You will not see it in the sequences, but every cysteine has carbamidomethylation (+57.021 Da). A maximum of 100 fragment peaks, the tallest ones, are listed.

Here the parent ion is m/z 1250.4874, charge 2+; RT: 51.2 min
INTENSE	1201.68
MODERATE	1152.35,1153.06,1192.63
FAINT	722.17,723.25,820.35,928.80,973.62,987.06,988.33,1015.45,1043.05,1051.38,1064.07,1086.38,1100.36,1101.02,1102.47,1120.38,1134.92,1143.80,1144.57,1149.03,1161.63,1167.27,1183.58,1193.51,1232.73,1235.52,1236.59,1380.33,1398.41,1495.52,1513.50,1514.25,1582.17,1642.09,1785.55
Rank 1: YPLDVQKEFDYDS(ph)PHGLDS(ph)D (very strong)
Chemical formula: C104H148N24O44P2
Monoisotopic mass: 2498.9556 Da
Precursor mass error: +1.8 ppm
Explained intensity: 57%
From protein: Probable RNA polymerase II nuclear localization protein SLC7A6OS (Slc7a6os, Q7TPE5)
Residues: 287-306
Taxon: Mus musculus
Observed mass: 2498.960 Da
Peak identities: y7-H3PO4 at 722.17, b8 at 973.62, y8 at 987.06, b18++ at 1100.36, y10-H3PO4 at 1167.27, precursor-H3PO4++ at 1201.68, b10 at 1235.52, b10 M+1 at 1236.59, b12 at 1513.50

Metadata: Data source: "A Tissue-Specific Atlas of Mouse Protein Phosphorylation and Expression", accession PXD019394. Source species: Mus musculus. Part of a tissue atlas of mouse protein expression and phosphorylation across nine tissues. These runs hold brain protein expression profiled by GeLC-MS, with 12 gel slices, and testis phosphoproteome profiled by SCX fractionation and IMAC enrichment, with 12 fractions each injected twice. Recorded for this sample: run type: fraction series; material: testis; extract: phosphopeptides, SCX-IMAC enrichment; fraction: 5. The proteins underwent trypsin digestion. Mass spectrometer LTQ Orbitrap, fragmentation CID. Fragment tolerance: 0.5 m/z.